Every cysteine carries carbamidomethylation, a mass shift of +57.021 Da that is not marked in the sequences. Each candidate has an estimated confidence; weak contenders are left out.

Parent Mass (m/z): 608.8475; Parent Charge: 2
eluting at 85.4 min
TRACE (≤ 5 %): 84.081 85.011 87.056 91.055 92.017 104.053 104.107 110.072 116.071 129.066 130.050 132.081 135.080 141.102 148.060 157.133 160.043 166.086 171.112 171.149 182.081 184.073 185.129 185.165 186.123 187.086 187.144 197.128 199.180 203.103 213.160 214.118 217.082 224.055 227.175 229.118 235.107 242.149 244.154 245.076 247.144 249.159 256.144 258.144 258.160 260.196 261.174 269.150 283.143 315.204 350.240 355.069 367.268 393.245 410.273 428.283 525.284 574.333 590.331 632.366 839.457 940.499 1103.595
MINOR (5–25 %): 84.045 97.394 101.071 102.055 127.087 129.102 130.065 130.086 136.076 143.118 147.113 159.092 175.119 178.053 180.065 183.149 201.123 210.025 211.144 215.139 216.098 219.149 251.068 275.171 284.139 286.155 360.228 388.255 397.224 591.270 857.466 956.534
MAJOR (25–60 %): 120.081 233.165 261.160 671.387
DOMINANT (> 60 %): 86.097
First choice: IFVWPWIQK (prob. 99%)
Calculated monoisotopic mass: 1215.6805 Da | Matched intensity: 62% | Bonds covered: 8 of 8 | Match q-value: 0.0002 | Residues whose order the peaks leave open: none
Explained peaks: 147.113 = y1+ | 275.171 = y2+ | 388.255 = y3+ | 574.333 = y4+ | 671.387 = y5+ | 857.466 = y6+ | 956.534 = y7+ | 1103.595 = y8+ | 261.160 = b2+ | 360.228 = b3+ | 129.102 = y1-H2O+ | 130.086 = y1-NH3+ | 258.144 = y2-NH3+ | 233.165 = a2+ | 219.149 = internal FV-CO | 242.149 = internal IQ | 247.144 = internal FV | 256.144 = internal WP-CO | 258.160 = internal VW-CO | 284.139 = internal WP | 286.155 = internal VW | 397.224 = internal PWI | 525.284 = internal PWIQ | 84.045 = Imm-Q-NH3 | 84.081 = Imm-K-NH3 | 86.097 = Imm-L/I | 101.071 = Imm-Q | 120.081 = Imm-F | 159.092 = Imm-W

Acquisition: The sample was obtained from Porites lobata. Sample details: material: coral fragment; extract: host S9 post-mitochondrial protein fraction, tryptic digest. Digestion enzyme: trypsin. Tandem mass spectra were obtained on Q Exactive by means of HCD fragmentation.